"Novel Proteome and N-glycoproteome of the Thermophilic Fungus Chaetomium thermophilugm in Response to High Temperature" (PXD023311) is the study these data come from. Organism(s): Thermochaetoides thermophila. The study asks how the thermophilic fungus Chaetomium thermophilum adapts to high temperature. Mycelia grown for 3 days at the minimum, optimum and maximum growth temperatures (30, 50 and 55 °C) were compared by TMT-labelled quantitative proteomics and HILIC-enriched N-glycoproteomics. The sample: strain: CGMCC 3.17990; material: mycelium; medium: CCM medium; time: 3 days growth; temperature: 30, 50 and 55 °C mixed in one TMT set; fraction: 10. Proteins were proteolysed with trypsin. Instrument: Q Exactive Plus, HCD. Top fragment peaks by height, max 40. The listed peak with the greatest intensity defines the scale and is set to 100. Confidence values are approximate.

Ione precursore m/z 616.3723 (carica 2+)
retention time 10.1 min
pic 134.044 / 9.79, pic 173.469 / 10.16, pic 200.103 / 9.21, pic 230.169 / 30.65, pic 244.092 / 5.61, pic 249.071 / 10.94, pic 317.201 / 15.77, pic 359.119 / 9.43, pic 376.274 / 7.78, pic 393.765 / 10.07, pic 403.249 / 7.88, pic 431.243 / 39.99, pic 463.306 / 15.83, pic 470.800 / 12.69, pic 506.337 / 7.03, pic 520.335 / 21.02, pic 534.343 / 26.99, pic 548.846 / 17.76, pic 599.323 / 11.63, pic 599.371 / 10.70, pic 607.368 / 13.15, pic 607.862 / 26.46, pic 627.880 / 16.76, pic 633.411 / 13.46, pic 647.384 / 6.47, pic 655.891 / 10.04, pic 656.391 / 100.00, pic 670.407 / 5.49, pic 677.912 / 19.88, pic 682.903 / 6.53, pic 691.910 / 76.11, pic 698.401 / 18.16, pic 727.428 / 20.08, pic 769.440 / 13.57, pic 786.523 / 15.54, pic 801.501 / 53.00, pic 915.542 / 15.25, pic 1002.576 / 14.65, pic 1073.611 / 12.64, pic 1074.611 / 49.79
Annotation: y1 +K[+229.1629] = 376.274, y2 +S = 463.306, y3 +A = 534.343, y4 +V = 633.411, y6 +PA = 801.501, y7 +N = 915.542, b1 +[+229.1629]-S = 317.201, b2 +N = 431.243, b5 +PAV = 698.401, b6 +A = 769.440, a2 = 403.249, a5 = 670.407, p-18^2 = 607.368, p-17^2 = 607.862, cleaved tag = 230.169
Peptide call: [+229.1629]-SNPAVASK[+229.1629]
Estimated confidence: almost certain, 99%
PTMs: a TMT 6/10/11-plex tag on the N-terminus and a TMT 6/10/11-plex tag on K8; Chemical formula: C48[13C]8H96N12[15N]2O16; Calculated monoisotopic mass: 1230.7338 Da; Precursor error: -3.0 ppm; Explained intensity: 38%; Backbone bonds with an ion: 6 of 7; From protein: Putative 37S ribosomal protein (CTHT_0066870, G0SGM5); Organism: Chaetomium thermophilum; Neutral mass: 1230.730 Da